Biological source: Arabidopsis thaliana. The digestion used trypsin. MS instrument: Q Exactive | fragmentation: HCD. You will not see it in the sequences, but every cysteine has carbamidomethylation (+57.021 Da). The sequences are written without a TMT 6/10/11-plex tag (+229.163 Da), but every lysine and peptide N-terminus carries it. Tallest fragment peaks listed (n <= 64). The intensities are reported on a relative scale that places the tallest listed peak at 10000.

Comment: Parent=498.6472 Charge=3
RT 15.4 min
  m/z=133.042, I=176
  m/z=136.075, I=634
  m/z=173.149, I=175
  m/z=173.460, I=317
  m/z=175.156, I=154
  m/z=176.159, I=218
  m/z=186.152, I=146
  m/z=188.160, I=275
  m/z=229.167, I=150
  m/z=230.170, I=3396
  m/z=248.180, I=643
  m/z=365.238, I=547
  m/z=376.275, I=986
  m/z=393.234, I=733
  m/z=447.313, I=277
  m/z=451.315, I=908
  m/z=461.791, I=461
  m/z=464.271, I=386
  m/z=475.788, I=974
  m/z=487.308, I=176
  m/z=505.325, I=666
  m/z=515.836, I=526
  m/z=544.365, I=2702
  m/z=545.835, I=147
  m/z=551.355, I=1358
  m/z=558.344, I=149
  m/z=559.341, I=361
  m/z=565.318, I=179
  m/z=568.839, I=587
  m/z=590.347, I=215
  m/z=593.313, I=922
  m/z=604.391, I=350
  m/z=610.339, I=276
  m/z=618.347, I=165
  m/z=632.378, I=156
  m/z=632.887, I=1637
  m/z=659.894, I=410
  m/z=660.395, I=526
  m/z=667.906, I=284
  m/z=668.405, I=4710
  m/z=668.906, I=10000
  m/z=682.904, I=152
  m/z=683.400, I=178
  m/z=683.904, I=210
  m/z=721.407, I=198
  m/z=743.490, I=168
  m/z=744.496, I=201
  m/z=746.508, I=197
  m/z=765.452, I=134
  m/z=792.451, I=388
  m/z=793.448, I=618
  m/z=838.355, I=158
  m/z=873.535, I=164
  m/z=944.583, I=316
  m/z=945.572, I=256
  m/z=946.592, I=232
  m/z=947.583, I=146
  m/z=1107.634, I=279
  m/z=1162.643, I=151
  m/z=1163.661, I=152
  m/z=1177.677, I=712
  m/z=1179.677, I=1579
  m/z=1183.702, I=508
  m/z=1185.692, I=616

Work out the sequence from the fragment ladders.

The precursor sits at m/z 498.6472 with charge 3+, so the neutral mass is 1492.920 Da.

Reading from the C-terminal end, the y series starts at water plus a proton (19.018):
y1 376.275: +357.257 = K(+229.16)
y2 447.313: +71.038 = A
y3 544.365: +97.052 = P
From the final y ion to the whole peptide (MH+): 949.56 = an unassigned stretch

Take a proton (1.007) as the start and read the b series from the N-terminus:
b1 393.234: +392.227 = Y with the terminal +229.16
b2 464.271: +71.037 = A
b3 593.313: +129.042 = E

b 593.313 plus y 544.365 differs from the neutral mass plus two protons by 357.26 = K(+229.16)

Peptide: YAEKPAK | calculated mass: 1492.922 Da.

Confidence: 0.99
Peak assignments: Imm-Y 136.075; cleaved tag 230.170; a1 365.238; y1 376.275; b1 393.234; y2 447.313; y4 2+ 451.315; b2 464.271; b4 2+ 475.788; y5 2+ 515.836; y3 544.365; y6 2+ 551.355; int AEK 558.344; a3 565.318; b3 593.313